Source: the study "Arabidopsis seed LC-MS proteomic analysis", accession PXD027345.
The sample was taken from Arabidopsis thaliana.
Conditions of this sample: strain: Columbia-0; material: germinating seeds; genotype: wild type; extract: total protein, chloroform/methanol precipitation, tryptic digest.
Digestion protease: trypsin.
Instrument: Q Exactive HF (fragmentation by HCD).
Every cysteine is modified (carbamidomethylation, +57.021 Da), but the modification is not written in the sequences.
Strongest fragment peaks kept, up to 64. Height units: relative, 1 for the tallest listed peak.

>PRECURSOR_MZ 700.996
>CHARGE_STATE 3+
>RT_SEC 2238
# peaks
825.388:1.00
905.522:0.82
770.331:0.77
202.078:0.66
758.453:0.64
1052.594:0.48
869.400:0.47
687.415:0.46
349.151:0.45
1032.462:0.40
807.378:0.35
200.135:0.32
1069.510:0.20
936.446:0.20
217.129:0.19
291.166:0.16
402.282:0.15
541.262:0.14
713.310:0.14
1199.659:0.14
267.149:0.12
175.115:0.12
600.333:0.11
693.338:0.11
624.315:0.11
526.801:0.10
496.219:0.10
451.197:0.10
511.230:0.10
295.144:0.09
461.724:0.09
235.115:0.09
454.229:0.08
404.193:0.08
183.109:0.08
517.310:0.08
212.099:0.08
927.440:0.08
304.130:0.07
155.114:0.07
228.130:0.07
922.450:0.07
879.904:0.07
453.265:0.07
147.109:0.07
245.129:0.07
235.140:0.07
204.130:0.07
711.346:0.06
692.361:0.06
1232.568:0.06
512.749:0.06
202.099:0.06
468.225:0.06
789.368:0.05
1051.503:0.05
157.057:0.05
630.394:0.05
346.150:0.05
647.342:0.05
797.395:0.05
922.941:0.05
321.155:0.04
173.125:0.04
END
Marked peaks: 291.166 (y3), 454.229 (y4), 541.262 (y5), 713.310 (y7), 770.331 (y8), 869.400 (y9), 1032.462 (y10), 511.230 (b4), 624.315 (b5), 711.346 (b6), 825.388 (b7), 922.450 (b8), 461.724 (b8++), 1069.510 (b9), 1232.568 (b10), 346.150 (b3-H2O), 693.338 (b6-H2O), 807.378 (b7-H2O), 404.193 (b7-H2O++), 1051.503 (b9-H2O), 797.395 (a7), 245.129 (internal PF)
Rank 1: HPEFISNPFYVGGDSYSGK, 99%
Modified residues: none
Chemical formula: C97H133N23O30
Explained intensity: 41%
Bonds covered: 12 of 18
Residues the ladder does not order: H1-F4, G13-D14, S17-K19
Likely also present: SNFFFAGIDKVR (2+), giving 349.151 (b3), 402.282 (y3), 496.219 (b4), 517.310 (y4), 630.394 (y5), 687.415 (y6), 758.453 (y7), 905.522 (y8), 1052.594 (y9), 1199.659 (y10)